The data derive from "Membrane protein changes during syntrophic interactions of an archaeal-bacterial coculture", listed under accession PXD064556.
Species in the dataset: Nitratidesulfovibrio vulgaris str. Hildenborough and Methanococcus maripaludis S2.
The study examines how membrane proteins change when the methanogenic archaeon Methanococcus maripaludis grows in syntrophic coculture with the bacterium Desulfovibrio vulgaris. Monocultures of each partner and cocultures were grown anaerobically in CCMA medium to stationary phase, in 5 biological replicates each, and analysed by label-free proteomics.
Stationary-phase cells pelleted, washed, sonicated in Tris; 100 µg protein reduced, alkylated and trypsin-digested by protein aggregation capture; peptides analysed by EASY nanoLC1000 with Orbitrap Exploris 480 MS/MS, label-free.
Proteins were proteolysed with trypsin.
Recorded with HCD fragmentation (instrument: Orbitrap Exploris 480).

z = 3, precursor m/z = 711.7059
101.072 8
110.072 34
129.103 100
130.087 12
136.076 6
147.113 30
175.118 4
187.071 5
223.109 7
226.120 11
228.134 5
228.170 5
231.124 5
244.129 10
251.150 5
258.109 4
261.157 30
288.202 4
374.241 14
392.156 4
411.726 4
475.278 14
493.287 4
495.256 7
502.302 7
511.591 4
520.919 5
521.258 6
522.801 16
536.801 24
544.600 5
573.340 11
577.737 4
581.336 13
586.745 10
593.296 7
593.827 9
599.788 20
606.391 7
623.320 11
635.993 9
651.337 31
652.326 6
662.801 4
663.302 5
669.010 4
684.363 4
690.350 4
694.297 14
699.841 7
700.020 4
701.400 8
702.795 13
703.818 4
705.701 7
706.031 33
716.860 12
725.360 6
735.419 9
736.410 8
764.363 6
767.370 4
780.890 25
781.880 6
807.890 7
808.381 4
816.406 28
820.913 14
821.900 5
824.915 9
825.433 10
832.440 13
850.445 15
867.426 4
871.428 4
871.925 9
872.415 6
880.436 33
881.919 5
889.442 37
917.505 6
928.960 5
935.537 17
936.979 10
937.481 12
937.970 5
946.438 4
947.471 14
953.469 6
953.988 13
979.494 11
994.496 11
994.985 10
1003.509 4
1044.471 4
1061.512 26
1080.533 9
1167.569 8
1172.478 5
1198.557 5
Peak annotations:
129.103 y(1)-H2O
889.442 y(15)++
110.072 Imm-H
706.031 prec-NH3+++
880.436 b(16)++
651.337 b(12)++
261.157 y(2)
147.113 y(1)
816.406 b(15)++
1061.512 y(9)
780.890 b(14)++
536.801 b(10)++
599.788 y(10)++
935.537 b(9)
475.278 b(5)-H2O
947.471 y(8)
374.241 y(3)
820.913 y(14)++
832.440 y(7)
937.481 b(17)++ isotope
716.860 b(13)++
130.087 y(1)-NH3
573.340 y(5)
244.129 y(2)-NH3
936.979 b(17)++
593.827 b(11)++
871.925 b(16)-NH3++
635.993 y(16)+++
735.419 b(7)
101.072 a(2)
701.400 y(6)
699.841 y(12)++
502.302 y(4)
705.701 prec-H2O+++
807.890 b(15)-NH3++
764.363 y(13)++
1198.557 y(10)
228.134 b(3)
251.150 int HL
228.170 int VK
1044.471 y(9)-NH3
871.428 b(16)-H2O++
684.363 y(6)-NH3
411.726 b(8)++
493.287 b(5)
Top candidate: AGVKHLESLHNDMQAQLNK (99%)
Modifications: none; Elemental formula: C90H149N29O29S; Error: +7.6 ppm; Explained intensity: 66%; Precursor neutral mass: 2132.096 Da